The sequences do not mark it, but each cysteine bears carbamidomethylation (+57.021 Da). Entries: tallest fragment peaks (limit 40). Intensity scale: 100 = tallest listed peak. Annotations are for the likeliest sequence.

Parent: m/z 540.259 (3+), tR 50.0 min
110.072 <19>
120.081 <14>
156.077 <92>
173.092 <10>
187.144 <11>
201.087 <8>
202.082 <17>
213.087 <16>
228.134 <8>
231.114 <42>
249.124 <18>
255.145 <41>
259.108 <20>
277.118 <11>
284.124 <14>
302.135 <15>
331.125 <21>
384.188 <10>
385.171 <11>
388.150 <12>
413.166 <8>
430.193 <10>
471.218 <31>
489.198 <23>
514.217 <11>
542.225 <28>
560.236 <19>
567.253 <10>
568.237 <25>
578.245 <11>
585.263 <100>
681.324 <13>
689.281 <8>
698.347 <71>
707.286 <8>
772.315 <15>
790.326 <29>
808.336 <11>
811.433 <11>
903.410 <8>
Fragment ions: 156.077 [y1 +H] | 255.145 [y2 +V] | 384.188 [y3 +E] | 471.218 [y4 +S] | 585.263 [y5 +N] | 698.347 [y6 +L] | 811.433 [y7 +L] | 277.118 [b2 +EF] | 578.245 [b5 +ETA] | 707.286 [b6 +E] | 808.336 [b7 +T] | 567.253 [y5-H2O] | 568.237 [y5-NH3] | 681.324 [y6-NH3] | 259.108 [b2-H2O] | 388.150 [b3-H2O] | 489.198 [b4-H2O] | 560.236 [b5-H2O] | 689.281 [b6-H2O] | 790.326 [b7-H2O] | 903.410 [b8-H2O] | 249.124 [a2] | 173.092 [internal TA] | 201.087 [internal AE] | 202.082 [internal NS] | 228.134 [internal LN] | 284.124 [internal ETA-H2O] | 302.135 [internal ETA] | 331.125 [internal NSE] | 430.193 [internal NSEV] | 110.072 [immonium H] | 120.081 [immonium F]
Peptide: EFETAETLLNSEVH (prob. 99%)
Modified residues: none; Intensity explained: 84%; Bond coverage: 10 of 13; Protein: DNA-directed RNA polymerase II subunit RPB4 (POLR2D, O15514); Organism: Homo sapiens; Observed mass: 1617.755 Da; Order taken from the database: E1-F2, E3-A5

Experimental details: Taxonomy: Homo sapiens. Fragmentation was done with HCD.